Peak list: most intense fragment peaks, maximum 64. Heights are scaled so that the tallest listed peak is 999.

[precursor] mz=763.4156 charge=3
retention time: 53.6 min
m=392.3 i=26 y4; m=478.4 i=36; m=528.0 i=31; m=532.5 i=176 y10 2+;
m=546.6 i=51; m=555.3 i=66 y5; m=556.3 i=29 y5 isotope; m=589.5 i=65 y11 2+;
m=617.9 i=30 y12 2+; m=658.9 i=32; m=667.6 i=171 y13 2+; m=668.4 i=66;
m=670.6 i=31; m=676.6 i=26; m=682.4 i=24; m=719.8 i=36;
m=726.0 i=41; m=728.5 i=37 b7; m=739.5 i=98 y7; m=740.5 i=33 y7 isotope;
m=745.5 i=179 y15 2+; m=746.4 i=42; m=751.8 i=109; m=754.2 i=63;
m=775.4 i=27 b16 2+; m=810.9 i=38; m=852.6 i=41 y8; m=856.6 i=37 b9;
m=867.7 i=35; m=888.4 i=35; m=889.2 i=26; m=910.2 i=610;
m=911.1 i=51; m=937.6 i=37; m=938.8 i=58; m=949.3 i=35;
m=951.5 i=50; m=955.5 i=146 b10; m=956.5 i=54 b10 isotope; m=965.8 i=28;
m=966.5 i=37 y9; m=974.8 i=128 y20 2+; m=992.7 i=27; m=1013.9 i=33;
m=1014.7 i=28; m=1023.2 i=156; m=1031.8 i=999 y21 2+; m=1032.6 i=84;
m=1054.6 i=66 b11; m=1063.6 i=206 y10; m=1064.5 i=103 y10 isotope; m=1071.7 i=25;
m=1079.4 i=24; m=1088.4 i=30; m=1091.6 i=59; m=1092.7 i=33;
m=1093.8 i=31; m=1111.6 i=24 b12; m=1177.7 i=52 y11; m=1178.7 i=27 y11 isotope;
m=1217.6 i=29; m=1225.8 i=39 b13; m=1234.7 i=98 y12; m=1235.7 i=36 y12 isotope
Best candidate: IINATSQAGVVGNPNLALYSGTK - 0.99
Molecular formula: C100H166N28O33
Explained intensity: 58%
Bonds covered: 14 of 22
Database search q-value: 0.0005
Stretches of unproven order: A4-Q7, A17-L18, S20-K23

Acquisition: Proteins were digested with trypsin. Spectra from LTQ Orbitrap Velos, fragmentation method CID. The fragment scans are low resolution (about ±0.5 m/z).